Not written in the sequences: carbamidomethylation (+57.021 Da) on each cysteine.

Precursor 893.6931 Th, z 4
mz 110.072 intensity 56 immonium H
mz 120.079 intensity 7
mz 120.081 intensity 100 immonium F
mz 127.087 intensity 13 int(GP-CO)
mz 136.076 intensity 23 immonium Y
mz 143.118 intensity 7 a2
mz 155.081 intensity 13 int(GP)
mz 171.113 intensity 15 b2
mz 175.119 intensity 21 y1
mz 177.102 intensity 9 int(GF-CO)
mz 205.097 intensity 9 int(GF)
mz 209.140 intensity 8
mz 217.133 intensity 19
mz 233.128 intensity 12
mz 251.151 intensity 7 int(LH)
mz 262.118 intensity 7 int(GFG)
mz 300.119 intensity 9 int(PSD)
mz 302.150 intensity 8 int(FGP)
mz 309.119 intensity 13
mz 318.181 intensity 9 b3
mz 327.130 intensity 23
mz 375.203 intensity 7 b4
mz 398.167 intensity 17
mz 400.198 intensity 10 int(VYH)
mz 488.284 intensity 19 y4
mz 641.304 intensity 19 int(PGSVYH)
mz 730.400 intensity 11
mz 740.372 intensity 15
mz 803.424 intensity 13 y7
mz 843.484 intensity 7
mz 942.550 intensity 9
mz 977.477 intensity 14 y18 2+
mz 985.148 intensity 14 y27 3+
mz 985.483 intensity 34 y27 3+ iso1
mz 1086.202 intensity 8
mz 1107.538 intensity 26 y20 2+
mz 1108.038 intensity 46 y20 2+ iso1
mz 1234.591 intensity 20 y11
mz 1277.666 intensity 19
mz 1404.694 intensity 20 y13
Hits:
  IGFGPFPGSVYHVPYPSDLHGISTQDSLDAIER - 0.90
Chemical formula: C163H239N41O50 | Monoisotopic mass: 3570.7419 Da | Precursor mass error: +0.4 ppm | Intensity explained: 77% | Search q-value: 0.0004 | From protein: 4-aminobutyrate aminotransferase PuuE (puuE, P50457) | Order not fixed by the main ion series: I1-G2, P5-F6, P7-V13, P14-Y15, P16-H20, G21-I22, S23-D26, S27-D29, A30-E32

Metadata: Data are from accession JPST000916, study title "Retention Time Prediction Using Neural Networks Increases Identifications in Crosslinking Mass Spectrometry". Taxon: Escherichia coli. The sample: strain: K-12 BW25113; material: cell lysate (soluble high molecular weight proteome); treatment: crosslinked with disuccinimidyl suberate; extract: SEC fractions pooled, SCX and hSAX fractionation; fraction: SCX 18, hSAX 10. Protein digestion was performed with trypsin. Spectrometer: Q Exactive.